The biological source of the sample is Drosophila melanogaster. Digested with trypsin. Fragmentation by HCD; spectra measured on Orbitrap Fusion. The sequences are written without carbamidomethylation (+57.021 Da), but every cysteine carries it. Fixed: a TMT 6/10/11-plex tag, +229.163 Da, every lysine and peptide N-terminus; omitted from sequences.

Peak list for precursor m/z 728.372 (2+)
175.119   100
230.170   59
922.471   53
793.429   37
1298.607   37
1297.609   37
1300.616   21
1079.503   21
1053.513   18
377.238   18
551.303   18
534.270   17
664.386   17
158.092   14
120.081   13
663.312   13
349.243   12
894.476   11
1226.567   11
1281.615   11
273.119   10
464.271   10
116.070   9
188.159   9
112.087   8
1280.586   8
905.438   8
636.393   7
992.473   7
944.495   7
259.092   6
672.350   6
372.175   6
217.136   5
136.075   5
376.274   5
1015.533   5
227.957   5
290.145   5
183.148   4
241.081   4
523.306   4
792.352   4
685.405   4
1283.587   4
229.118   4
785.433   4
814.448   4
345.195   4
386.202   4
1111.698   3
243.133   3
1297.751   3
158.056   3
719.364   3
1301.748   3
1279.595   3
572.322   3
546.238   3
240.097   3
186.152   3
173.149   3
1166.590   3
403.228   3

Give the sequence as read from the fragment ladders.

For the precursor at m/z 728.372 in charge state 2+, the neutral mass is 1454.729 Da.

From the C-terminus, the y series, with water plus one proton (19.018) as its origin:
y1 175.119: +156.101 = R
y2 290.145: +115.026 = D
y3 403.228: +113.083 = L/I
y4 534.270: +131.042 = M
y5 663.312: +129.042 = E
y6 792.352: +129.040 = E
y7 905.438: +113.086 = L/I
y8 992.473: +87.035 = S
y9 1079.503: +87.030 = S
Gap from the last y ion to MH+: 376.23 = F with the terminal +229.16

Here is the b series, read from the N-terminus and starting from a proton (1.007):
b1 377.238: +376.231 = F with the terminal +229.16
b2 464.271: +87.033 = S
b3 551.303: +87.032 = S
b4 664.386: +113.083 = L/I
b5 793.429: +129.043 = E
b6 922.471: +129.042 = E
b7 1053.513: +131.042 = M
b8 1166.590: +113.077 = L/I
b9 1281.615: +115.025 = D
Delta (MH+ - H2O - last b): 156.11 = R

This spectrum was matched to FSSLEEMIDR, which has a computed mass of 1454.728 Da. Note that the steps do not separate L from I.

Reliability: very high, 99%
Assignments:
112.087 → imm R-NH3
120.081 → imm F
158.092 → y1-NH3
175.119 → y1
229.118 → internal-ID
230.170 → whole tag
241.081 → internal-EE-H2O
243.133 → internal-LE
259.092 → internal-EE
273.119 → y2-NH3
290.145 → y2
349.243 → a1
372.175 → internal-LEE
377.238 → b1
386.202 → y3-NH3
403.228 → y3
464.271 → b2
523.306 → a3
534.270 → y4
551.303 → b3
636.393 → a4
663.312 → y5
664.386 → b4
719.364 → prec-H2O++
792.352 → y6
793.429 → b5
894.476 → a6
905.438 → y7
922.471 → b6
992.473 → y8
1053.513 → b7
1079.503 → y9
1166.590 → b8
1281.615 → b9